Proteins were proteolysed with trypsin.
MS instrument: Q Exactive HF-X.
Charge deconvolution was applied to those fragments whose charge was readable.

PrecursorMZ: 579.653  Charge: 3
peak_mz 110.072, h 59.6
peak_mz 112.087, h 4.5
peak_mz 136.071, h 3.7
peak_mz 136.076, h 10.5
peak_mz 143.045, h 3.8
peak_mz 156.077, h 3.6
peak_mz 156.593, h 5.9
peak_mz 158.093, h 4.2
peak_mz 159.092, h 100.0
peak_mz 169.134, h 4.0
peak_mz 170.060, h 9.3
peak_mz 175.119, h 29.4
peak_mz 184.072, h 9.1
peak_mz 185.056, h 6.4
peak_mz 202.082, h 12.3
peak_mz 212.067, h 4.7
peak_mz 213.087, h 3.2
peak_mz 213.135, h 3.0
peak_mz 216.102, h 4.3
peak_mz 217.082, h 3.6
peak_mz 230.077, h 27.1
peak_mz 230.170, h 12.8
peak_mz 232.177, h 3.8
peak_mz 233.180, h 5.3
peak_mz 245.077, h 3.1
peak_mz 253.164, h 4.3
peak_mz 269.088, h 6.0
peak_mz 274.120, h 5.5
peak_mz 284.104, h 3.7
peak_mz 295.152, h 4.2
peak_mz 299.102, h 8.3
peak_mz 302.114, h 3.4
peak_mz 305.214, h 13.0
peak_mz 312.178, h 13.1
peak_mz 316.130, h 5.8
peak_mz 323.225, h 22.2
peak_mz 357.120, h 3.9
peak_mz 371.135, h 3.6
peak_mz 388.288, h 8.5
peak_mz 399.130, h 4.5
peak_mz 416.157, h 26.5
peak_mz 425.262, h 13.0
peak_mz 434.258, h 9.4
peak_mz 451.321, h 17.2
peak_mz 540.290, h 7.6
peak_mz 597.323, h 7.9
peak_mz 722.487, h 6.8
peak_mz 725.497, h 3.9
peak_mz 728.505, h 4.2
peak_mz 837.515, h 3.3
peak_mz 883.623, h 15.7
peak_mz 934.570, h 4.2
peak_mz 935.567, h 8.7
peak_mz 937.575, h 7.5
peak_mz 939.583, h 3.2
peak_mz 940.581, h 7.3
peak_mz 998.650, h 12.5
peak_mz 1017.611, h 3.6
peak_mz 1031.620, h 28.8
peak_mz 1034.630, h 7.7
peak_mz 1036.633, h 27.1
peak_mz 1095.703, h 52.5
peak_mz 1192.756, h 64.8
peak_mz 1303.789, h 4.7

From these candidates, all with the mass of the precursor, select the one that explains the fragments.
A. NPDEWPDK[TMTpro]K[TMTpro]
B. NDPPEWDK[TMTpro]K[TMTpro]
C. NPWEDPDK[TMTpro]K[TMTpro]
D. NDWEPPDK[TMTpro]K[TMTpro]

Chosen: D (NDWEPPDK[TMTpro]K[TMTpro]). A count of matched b and y ions gives 4 for A, 4 for B, 4 for C and 7 for D.

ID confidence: 0.99
Interpreted peaks: W immonium (159.092); a2 (202.082); b2-H2O (212.067); int PD (213.087); b2 (230.077); int DW-CO (274.120); int DW (302.114); tag ion (305.214); int WE (316.130); b3-NH3 (399.130); b3 (416.157); y1 (451.321); y2 (883.623); y3 (998.650); y4 (1095.703); y5 (1192.756); y6-H2O (1303.789)